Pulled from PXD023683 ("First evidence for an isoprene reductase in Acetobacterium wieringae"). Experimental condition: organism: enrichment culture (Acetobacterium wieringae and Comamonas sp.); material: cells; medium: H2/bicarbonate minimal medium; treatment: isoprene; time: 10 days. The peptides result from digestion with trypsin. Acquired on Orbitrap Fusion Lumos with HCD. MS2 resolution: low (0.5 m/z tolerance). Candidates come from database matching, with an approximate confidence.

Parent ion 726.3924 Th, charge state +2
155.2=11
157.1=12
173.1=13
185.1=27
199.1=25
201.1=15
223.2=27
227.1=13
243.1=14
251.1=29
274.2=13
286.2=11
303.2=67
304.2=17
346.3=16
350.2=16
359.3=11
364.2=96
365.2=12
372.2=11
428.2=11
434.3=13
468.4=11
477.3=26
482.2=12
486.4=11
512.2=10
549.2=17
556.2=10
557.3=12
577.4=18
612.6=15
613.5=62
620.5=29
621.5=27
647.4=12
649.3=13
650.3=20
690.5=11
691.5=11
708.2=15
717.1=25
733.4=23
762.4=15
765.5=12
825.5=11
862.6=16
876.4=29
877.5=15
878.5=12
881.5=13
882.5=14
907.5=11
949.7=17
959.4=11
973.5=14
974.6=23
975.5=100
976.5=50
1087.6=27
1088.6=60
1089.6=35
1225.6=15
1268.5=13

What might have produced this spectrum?
ILHIVNLC[Carbamidomethyl]ADQR
Est. probability: 99%
Not ruled out: none found

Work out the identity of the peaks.
m/z 303.2: y2
m/z 649.3: y5
m/z 762.4: y6
m/z 876.4: y7
m/z 975.5: y8
m/z 1088.6: y9
m/z 1225.6: y10
m/z 613.5: y10^2
m/z 227.1: b2
m/z 364.2: b3
m/z 477.3: b4
m/z 690.5: b6
m/z 157.1: y1-H2O
m/z 346.3: b3-H2O
m/z 199.1: a2
m/z 365.2: b3 isotope
m/z 877.5: y7 isotope
m/z 976.5: y8 isotope
m/z 1089.6: y9 isotope

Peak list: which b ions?
b2, b3, b4 and b6.

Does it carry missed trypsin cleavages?
Count: 0.

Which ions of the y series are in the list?
y2, y5, y6, y7, y8, y9 and y10.